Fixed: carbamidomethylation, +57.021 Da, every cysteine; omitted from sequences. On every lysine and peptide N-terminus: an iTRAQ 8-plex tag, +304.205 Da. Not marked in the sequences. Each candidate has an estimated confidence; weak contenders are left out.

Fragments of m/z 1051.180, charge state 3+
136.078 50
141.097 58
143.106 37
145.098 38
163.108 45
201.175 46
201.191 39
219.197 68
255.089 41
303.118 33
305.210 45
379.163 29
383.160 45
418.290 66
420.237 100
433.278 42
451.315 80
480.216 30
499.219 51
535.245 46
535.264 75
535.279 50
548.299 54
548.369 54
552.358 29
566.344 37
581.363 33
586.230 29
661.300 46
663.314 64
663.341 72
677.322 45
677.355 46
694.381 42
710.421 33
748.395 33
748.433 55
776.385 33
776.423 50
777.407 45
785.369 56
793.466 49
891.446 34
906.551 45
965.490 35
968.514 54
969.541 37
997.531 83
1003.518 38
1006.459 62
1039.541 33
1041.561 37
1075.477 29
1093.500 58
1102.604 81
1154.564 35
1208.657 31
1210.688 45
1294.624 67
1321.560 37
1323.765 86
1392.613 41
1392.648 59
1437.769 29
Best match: QDEVDDSLDAYMSGLSSQLVQDK
Match confidence: 0.99
Modified residues: only the fixed ones
Elemental formula: C119[13C]14H215N33[15N]2O50S
Explained intensity: 28%
Bond coverage: 15 of 22
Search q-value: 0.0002
Precursor neutral mass: 3150.518 Da
Stretches of unproven order: L8-D9, Y11-L15, S16-Q18
Annotation:
imm. Y 136.078
cleaved tag 305.210
b1 433.278
y1 451.315
b2 548.299
y2 566.344
b3 677.355
y3 694.381
b4 776.423
y4 793.466
b5 891.446
y5 906.551
b6 1006.459
b7-H2O 1075.477
b7 1093.500
y8 1208.657
b9 1321.560
b10 1392.648
Apparently also in the isolation window: DDQILNVLVTYTASSR, 2+, precursor 1050.06. Ions: b2 535.264, b3 663.314, y7 785.369, y9 997.531, b7 1102.604

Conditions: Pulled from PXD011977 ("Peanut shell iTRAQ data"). The sample derives from Arachis hypogaea. The sample: run type: fraction series; material: shell; extract: high-pH reversed-phase peptide fraction; itraq channels: mixed treatment conditions. Protein digestion was performed with trypsin. The measurements were made on TripleTOF 5600.